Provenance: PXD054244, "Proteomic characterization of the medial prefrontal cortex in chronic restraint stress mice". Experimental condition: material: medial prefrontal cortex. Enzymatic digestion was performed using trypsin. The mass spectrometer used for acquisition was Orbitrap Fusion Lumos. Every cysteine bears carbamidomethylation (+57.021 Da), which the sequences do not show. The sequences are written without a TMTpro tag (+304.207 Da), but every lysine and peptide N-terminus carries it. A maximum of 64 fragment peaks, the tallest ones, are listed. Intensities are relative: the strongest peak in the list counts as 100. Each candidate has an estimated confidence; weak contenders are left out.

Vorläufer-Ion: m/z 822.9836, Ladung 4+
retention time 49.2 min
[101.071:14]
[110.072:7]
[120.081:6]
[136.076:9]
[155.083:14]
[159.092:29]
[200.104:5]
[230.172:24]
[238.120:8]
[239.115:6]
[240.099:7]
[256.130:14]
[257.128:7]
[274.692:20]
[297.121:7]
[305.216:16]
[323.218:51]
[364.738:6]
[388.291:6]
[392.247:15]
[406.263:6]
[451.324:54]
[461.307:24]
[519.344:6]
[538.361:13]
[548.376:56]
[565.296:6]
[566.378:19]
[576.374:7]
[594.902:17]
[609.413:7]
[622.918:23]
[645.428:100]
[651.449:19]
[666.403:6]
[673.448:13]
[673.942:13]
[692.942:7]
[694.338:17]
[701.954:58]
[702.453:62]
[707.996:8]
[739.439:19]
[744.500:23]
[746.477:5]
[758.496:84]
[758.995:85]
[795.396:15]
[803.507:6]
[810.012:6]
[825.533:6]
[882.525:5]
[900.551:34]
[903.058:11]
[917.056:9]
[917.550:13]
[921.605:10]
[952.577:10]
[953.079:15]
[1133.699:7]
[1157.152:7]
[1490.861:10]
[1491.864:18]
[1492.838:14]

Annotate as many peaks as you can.
y1 +K 451.324, y2 +P 548.376, y2^2 274.692, y3 +P 645.428, y3^2 323.218, y4 +T 746.477, y5 +G 803.507, y6 +P 900.551, b1 +S 392.247, b3 +PK 921.605, b3^2 461.307, b5^2 +PL 566.378, b6^2 +L 622.918, b7^2 +T 673.448, b8^2 +G 701.954, b9^2 +L 758.496, b11^2 +MW 917.056, b12^2 +A 952.577, y4-H2O^2 364.738, b8-H2O^2 692.942, internal PG 155.083, internal AQ 200.104, internal TPG-H2O 238.120, internal TPG 256.130, internal QQ 257.128, Q immonium 101.071, W immonium 159.092, cleaved tag 305.216, b8^2 M+1 702.453, b9^2 M+1 758.995, b11^2 M+1 917.550, b12^2 M+1 953.079

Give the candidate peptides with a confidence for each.
SPKPLLTGLMWAQQGATPGTPPK (0.99)

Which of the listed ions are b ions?
b1, b3, b5, b6, b7, b8, b9, b11 and b12.